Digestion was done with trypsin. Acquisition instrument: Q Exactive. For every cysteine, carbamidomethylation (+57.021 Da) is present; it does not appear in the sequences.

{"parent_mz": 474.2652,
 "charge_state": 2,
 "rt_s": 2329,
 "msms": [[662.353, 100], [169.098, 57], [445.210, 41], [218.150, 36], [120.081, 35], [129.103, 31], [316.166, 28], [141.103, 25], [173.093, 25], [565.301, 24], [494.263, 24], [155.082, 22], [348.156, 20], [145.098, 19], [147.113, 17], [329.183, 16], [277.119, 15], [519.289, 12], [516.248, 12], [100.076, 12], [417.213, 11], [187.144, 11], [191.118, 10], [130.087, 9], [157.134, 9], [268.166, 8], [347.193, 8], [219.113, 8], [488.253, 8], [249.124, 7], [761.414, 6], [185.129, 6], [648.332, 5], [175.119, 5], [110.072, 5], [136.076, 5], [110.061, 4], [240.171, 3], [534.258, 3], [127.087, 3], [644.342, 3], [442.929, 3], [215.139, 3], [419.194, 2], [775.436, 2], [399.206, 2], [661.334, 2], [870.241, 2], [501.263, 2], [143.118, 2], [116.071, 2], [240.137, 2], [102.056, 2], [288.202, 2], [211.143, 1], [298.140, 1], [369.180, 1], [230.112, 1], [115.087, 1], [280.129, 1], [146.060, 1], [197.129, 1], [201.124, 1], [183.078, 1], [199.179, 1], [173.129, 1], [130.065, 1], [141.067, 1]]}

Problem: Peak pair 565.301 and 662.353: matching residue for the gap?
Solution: Gap 97.052: proline (P), residue mass 97.053.

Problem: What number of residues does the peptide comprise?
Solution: A total of 9 residues.

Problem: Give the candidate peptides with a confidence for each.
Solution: ATIPAFEAK
Confidence: 0.99

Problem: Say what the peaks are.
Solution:
102.056 → immonium E
120.081 → immonium F
129.103 → y1-18
130.087 → y1-17
141.103 → int(PA-28)
145.098 → a2
147.113 → y1
155.082 → b2-18
169.098 → int(PA)
173.093 → b2
187.144 → int(TI-28)
191.118 → int(AF-28)
197.129 → int(TI-18)
201.124 → y2-17
211.143 → int(IP)
215.139 → int(TI)
218.150 → y2
219.113 → int(AF)
249.124 → int(FE-28)
268.166 → b3-18
277.119 → int(FE)
316.166 → int(PAF)
329.183 → y3-18
347.193 → y3
348.156 → int(AFE)
419.194 → int(AFEA)
445.210 → int(PAFE)
494.263 → y4
516.248 → int(PAFEA)
565.301 → y5
644.342 → y6-18
662.353 → y6
775.436 → y7

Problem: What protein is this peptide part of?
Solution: ABC transporter, solute-binding protein (FUT82_08720, A0A0B7GSH4, Treponema phagedenis), residues 44 to 52.

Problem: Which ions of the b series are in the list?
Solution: b2.